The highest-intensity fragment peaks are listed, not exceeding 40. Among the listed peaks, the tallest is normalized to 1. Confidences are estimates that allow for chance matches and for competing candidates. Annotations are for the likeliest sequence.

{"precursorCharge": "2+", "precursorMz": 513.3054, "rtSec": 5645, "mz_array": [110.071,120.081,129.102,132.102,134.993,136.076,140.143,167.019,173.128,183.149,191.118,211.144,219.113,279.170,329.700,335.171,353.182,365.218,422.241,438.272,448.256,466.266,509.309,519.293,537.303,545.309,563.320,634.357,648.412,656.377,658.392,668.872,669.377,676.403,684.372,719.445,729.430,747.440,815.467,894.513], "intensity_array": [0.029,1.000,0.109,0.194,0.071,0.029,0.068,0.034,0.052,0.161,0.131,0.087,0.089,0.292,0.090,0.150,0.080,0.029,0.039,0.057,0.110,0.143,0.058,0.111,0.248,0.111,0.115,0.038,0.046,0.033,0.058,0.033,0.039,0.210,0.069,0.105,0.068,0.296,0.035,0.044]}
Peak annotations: {"imm. F": 120.081, "y1": 132.102, "a2": 183.149, "internal-AF-CO": 191.118, "b2": 211.144, "internal-AF": 219.113, "y2": 279.170, "internal-PGPT": 353.182, "b4": 365.218, "internal-PGPTL": 466.266, "internal-PGPTLA": 537.303, "b6-H2O": 545.309, "b6": 563.320, "a7": 648.412, "b7-H2O": 658.392, "b7": 676.403, "a8": 719.445, "b8-H2O": 729.430, "b8": 747.440, "y8": 815.467, "b9": 894.513}
Peptide candidates:
1) PLPGPTLAFL | 98%
Calculated mass: 1024.5957 Da; Mass error: +0.5 ppm; Species: Homo sapiens; Stretches of unproven order: P1-L2, P3-G4, P5-T6

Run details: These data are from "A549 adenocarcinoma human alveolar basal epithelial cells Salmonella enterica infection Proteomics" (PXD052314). Species listed for the study: Escherichia coli and Homo sapiens. Conditions of this sample: strain: A549; material: cells. Protease treatment was omitted before the peptides were measured. The spectra come from Orbitrap Exploris 480, and fragmentation was by HCD.